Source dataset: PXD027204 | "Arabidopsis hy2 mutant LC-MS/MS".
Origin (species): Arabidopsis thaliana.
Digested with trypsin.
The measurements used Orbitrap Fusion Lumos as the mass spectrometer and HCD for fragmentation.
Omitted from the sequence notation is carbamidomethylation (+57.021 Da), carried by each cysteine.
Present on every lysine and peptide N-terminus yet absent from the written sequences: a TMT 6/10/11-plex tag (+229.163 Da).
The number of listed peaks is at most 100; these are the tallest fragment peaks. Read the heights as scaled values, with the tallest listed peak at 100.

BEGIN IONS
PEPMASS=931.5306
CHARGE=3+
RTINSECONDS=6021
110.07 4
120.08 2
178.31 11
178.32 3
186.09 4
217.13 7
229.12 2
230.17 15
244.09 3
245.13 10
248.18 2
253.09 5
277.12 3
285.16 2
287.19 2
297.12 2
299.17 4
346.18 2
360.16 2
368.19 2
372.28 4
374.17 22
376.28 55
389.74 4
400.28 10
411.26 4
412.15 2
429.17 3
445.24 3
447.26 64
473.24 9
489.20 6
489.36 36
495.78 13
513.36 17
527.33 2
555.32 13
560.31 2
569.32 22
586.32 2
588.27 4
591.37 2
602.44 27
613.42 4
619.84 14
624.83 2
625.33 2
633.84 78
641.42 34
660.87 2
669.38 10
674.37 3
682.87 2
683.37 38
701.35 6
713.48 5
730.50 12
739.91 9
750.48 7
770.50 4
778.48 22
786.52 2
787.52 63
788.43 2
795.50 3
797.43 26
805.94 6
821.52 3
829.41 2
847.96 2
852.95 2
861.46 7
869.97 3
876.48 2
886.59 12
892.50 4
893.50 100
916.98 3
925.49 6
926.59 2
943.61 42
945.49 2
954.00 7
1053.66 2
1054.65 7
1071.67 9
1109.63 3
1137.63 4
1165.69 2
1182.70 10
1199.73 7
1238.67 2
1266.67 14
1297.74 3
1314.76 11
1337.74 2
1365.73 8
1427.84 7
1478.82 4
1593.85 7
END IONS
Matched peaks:
  376.28 y(1)
  489.36 y(2)
  602.44 y(3)
  730.50 y(4)
  787.52 y(5)
  886.59 y(6)
  943.61 y(7)
  1071.67 y(8)
  1199.73 y(9)
  1314.76 y(10)
  1427.84 y(11)
  287.19 b(1)
  400.28 b(2)
  513.36 b(3)
  641.42 b(4)
  778.48 b(5)
  389.74 b(5) 2+
  893.50 b(6)
  447.26 b(6) 2+
  495.78 b(7) 2+
  1137.63 b(8)
  569.32 b(8) 2+
  1266.67 b(9)
  633.84 b(9) 2+
  1365.73 b(10)
  683.37 b(10) 2+
  1478.82 b(11)
  739.91 b(11) 2+
  1593.85 b(12)
  797.43 b(12) 2+
  861.46 b(13) 2+
  925.49 b(14) 2+
  954.00 b(15) 2+
  713.48 y(4)-NH3
  770.50 y(5)-NH3
  926.59 y(7)-NH3
  1054.65 y(8)-NH3
  1182.70 y(9)-NH3
  1297.74 y(10)-NH3
  876.48 b(6)-NH3
  560.31 b(8)-H2O 2+
  624.83 b(9)-H2O 2+
  625.33 b(9)-NH3 2+
  674.37 b(10)-H2O 2+
  788.43 b(12)-H2O 2+
  852.95 b(13)-NH3 2+
  916.98 b(14)-NH3 2+
  945.49 b(15)-NH3 2+
  372.28 a(2)
  613.42 a(4)
  750.48 a(5)
  1109.63 a(8)
  1238.67 a(9)
  1337.74 a(10)
  186.09 int(QG)
  217.13 int(PF-CO)
  229.12 int(EV)
  244.09 int(DQ)
  245.13 int(PF)
  253.09 int(HD)
  277.12 int(FE)
  285.16 int(QGV)
  299.17 int(GQL)
  360.16 int(DPF)
  374.17 int(PFE)
  429.17 int(DQQG)
  473.24 int(PFEV)
  489.20 int(DPFE)
  586.32 int(PFEVL)
  701.35 int(PFEVLD)
  110.07 immonium H
  120.08 immonium F
  230.17 intact tag
Peptide: GILQHDPFEVLDQQGVGQLIK
Posterior probability: 0.99
Modifications: only the fixed ones | Molecular formula: C121[13C]8H208N30[15N]2O36 | Theoretical neutral mass: 2791.5638 Da | Mass error: +2.2 ppm | Explained intensity: 90% | Backbone bonds with an ion: 20 of 20 | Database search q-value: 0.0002 | Stretches of unproven order: none